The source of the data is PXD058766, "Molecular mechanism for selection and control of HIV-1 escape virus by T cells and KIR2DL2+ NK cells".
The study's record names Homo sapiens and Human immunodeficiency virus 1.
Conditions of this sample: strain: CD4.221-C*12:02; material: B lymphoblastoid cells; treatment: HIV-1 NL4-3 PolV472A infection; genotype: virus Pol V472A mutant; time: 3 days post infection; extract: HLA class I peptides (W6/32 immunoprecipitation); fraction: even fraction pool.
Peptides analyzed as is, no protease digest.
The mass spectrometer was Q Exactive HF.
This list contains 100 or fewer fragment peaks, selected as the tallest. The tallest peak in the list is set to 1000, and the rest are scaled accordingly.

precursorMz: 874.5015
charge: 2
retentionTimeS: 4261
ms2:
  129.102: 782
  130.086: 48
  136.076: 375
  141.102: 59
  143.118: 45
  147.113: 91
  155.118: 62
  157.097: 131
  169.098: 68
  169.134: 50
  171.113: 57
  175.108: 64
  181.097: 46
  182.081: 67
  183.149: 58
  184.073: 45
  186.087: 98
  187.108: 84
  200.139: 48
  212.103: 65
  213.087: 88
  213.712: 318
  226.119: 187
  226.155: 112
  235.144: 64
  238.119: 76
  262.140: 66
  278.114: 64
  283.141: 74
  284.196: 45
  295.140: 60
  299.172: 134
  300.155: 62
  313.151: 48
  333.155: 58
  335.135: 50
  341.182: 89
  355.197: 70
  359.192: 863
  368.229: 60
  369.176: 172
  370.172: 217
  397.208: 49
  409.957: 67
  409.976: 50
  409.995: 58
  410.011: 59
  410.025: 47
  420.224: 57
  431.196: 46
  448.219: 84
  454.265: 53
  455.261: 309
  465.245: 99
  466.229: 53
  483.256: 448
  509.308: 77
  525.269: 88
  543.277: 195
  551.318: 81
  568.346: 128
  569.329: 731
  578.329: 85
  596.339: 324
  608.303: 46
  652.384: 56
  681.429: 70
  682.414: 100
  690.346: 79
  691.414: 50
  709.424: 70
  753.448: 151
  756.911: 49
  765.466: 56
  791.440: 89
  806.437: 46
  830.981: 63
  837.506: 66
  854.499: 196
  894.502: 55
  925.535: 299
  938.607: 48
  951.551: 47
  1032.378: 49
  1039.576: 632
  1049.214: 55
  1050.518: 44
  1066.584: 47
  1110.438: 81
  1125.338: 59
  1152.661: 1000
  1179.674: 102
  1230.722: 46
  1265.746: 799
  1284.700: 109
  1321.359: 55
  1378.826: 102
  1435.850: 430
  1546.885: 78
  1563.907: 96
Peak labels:
147.113	y1
262.140	y2
359.192	y3
569.329	y5
682.414	y6
753.448	y7
854.499	y8
925.535	y9
1039.576	y10
1152.661	y11
1265.746	y12
1378.826	y13
1435.850	y14
1563.907	y15
830.981	y16²⁺
313.151	b3
370.172	b4
483.256	b5
596.339	b6
709.424	b7
894.502	b9
1066.584	b11
1179.674	b12
129.102	y1-H2O
130.086	y1-NH3
341.182	y3-H2O
454.265	y4-H2O
551.318	y5-H2O
1546.885	y15-NH3
295.140	b3-H2O
465.245	b5-H2O
466.229	b5-NH3
578.329	b6-H2O
691.414	b7-H2O
806.437	b8-NH3
157.097	a2
455.261	a5
568.346	a6
681.429	a7
143.118	internal-GL-CO
171.113	internal-GL
186.087	internal-QG
213.087	internal-PD
226.119	internal-PQ
283.141	internal-PQG
284.196	internal-GLI
299.172	internal-QGL
509.308	internal-PQGLI
Suggested sequence: SPQGLILNATALPLPDK - secure, 99%
Calculated monoisotopic mass: 1746.9880 Da; Precursor error: +0.3 ppm; Backbone bonds with an ion: 15 of 16; Protein's organism: Homo sapiens; Measured neutral mass: 1746.988 Da; Stretches of unproven order: P13-L14